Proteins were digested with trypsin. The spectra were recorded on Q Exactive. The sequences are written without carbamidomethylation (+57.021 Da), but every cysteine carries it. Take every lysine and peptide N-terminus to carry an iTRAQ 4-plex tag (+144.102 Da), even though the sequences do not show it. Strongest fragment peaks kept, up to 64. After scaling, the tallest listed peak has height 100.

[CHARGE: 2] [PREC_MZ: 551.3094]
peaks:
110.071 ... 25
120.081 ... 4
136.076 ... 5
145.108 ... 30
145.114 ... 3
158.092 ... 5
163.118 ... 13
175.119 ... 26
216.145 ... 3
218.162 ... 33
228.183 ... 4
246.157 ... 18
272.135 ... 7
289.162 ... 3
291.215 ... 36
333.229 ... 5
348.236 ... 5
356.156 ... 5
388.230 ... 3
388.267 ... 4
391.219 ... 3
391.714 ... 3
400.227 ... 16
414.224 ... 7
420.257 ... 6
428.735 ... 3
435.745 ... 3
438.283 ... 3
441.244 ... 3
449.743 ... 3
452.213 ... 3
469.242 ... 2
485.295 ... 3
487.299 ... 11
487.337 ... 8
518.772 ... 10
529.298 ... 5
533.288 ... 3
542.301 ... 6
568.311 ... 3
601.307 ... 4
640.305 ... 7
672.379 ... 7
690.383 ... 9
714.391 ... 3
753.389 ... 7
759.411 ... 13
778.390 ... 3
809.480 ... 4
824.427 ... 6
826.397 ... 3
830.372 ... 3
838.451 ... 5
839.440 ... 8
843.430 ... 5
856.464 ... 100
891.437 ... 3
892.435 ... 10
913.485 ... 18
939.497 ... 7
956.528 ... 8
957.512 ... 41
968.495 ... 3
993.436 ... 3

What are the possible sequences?
#1 TPSGNLVNR, probability 0.99

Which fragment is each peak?
175.119 [y1 +R] | 289.162 [y2 +N] | 388.230 [y3 +V] | 672.379 [y6 +GNL] | 759.411 [y7 +S] | 856.464 [y8 +P] | 428.735 [y8²⁺] | 246.157 [b1 +T] | 601.307 [b5] | 714.391 [b6 +L] | 158.092 [y1-NH3] | 272.135 [y2-NH3] | 838.451 [y8-H2O] | 839.440 [y8-NH3] | 218.162 [a1] | 542.301 [precursor-H2O²⁺] | 356.156 [int. PSGN] | 441.244 [int. NLVN] | 469.242 [int. PSGNL] | 568.311 [int. PSGNLV] | 145.108 [whole tag]